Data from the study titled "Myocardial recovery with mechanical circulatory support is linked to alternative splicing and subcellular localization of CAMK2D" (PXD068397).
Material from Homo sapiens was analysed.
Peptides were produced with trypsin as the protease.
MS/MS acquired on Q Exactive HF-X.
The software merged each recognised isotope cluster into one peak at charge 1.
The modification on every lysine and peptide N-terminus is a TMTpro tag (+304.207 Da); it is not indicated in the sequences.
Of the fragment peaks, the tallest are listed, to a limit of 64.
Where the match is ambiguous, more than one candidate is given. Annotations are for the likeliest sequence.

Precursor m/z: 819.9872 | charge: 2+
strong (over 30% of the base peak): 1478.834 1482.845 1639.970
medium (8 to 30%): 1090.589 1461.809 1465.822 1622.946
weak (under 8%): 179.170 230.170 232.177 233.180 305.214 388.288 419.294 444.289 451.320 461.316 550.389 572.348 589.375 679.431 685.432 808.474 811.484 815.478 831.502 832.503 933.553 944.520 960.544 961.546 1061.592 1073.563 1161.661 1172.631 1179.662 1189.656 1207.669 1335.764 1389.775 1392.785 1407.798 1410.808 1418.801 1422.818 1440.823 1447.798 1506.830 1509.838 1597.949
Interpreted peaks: 451.320 (y1); 461.316 (b1); 305.214 (whole tag); 550.389 (y2); 831.502 (b4); 960.544 (b5); 679.431 (y3); 808.474 (y4); 589.375 (b2); 685.432 (b3-NH3); 572.348 (b2-NH3)
Interpretation: RQLEEEVK (strong)
Modified residues: only the fixed ones | Molecular formula: C59[13C]14H125N15[15N]4O22 | Error: +0.0 ppm | Explained intensity: 8% | Cleavages seen: 6 of 7 | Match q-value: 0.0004 | From protein: Myosin-7 (MYH7, P12883) | Residues: 1317-1324 | Protein's organism: Homo sapiens